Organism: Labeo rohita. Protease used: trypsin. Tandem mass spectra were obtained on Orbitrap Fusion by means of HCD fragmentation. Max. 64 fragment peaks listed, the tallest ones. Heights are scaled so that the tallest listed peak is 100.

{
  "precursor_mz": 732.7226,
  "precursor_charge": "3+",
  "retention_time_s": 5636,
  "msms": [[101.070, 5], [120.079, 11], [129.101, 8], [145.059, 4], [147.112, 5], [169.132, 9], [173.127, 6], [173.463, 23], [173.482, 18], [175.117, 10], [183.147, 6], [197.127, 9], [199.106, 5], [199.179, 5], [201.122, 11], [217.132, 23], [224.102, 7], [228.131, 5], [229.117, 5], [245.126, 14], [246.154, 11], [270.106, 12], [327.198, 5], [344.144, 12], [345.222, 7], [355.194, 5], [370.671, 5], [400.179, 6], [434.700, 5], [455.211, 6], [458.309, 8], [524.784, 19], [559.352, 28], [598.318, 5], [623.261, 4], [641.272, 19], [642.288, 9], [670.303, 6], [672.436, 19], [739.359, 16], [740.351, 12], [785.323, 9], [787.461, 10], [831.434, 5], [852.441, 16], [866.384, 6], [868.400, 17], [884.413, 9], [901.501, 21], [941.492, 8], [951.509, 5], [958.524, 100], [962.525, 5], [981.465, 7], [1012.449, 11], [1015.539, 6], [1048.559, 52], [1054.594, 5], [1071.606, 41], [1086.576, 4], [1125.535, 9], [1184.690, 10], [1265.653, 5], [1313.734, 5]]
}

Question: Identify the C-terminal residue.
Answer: R, arginine.

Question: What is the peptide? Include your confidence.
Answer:
* GSPIEDADVQIIGNDITLVAR 0.99

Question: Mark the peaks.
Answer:
  958.524 y9
  1071.606 y10
  559.352 y5
  901.501 y8
  672.436 y6
  641.272 int. PIEDAD
  201.122 int. DI-CO
  246.154 y2
  1012.449 b10
  1184.690 y11
  787.461 y7
  175.117 y1
  1125.535 b11
  785.323 b8
  458.309 y4
  941.492 y9-NH3
  224.102 b3-H2O
  345.222 y3
  455.211 int. PIED
  866.384 b9-H2O
  400.179 int. IGND
  670.303 b7
  228.131 int. VQ
  101.070 imm. Q
  229.117 int. DI
  355.194 b4
  327.198 a4
  145.059 b2

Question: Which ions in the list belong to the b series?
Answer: b2, b4, b7, b8, b10 and b11.